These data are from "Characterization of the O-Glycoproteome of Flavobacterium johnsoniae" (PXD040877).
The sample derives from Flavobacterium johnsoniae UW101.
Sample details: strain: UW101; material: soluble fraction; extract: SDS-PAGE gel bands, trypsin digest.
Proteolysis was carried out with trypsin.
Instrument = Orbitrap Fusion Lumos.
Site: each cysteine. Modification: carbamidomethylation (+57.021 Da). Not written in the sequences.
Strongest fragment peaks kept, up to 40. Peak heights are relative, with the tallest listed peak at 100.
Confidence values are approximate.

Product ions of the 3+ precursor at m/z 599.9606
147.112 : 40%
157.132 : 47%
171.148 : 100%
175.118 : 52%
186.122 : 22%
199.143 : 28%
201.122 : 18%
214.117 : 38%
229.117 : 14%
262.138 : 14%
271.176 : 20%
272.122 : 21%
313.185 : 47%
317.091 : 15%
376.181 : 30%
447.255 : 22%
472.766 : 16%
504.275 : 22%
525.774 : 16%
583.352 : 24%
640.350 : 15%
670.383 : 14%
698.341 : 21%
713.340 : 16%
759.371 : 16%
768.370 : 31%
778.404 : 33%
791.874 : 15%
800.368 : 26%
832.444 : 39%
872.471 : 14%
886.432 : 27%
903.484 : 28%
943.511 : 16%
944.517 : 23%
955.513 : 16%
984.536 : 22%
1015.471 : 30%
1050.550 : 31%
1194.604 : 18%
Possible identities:
#1 VVGM[+15.9949]SNGSFASQLKNDK [high, 99%]
Modified residues: oxidation on M4; Chemical formula: C75H124N22O27S; Theoretical neutral mass: 1796.8727 Da; Share of listed intensity explained: 42%; Bond coverage: 10 of 16; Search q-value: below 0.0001; Taxon: Flavobacterium johnsoniae; Observed mass: 1796.860 Da
What each peak is:
147.112 : 40% "y(1)"
157.132 : 47% "n/a"
171.148 : 100% "a(2)"
175.118 : 52% "n/a"
186.122 : 22% "n/a"
199.143 : 28% "b(2)"
201.122 : 18% "n/a"
214.117 : 38% "n/a"
229.117 : 14% "n/a"
262.138 : 14% "y(2)"
271.176 : 20% "n/a"
272.122 : 21% "n/a"
313.185 : 47% "n/a"
317.091 : 15% "n/a"
376.181 : 30% "y(3)"
447.255 : 22% "n/a"
472.766 : 16% "n/a"
504.275 : 22% "y(4)"
525.774 : 16% "y(9)++"
583.352 : 24% "n/a"
640.350 : 15% "n/a"
670.383 : 14% "n/a"
698.341 : 21% "y(13)++"
713.340 : 16% "n/a"
759.371 : 16% "n/a"
768.370 : 31% "y(15)-CH4SO++"
778.404 : 33% "n/a"
791.874 : 15% "n/a"
800.368 : 26% "y(15)++"
832.444 : 39% "y(7)"
872.471 : 14% "n/a"
886.432 : 27% "n/a"
903.484 : 28% "y(8)"
943.511 : 16% "n/a"
944.517 : 23% "n/a"
955.513 : 16% "n/a"
984.536 : 22% "n/a"
1015.471 : 30% "n/a"
1050.550 : 31% "y(9)"
1194.604 : 18% "y(11)"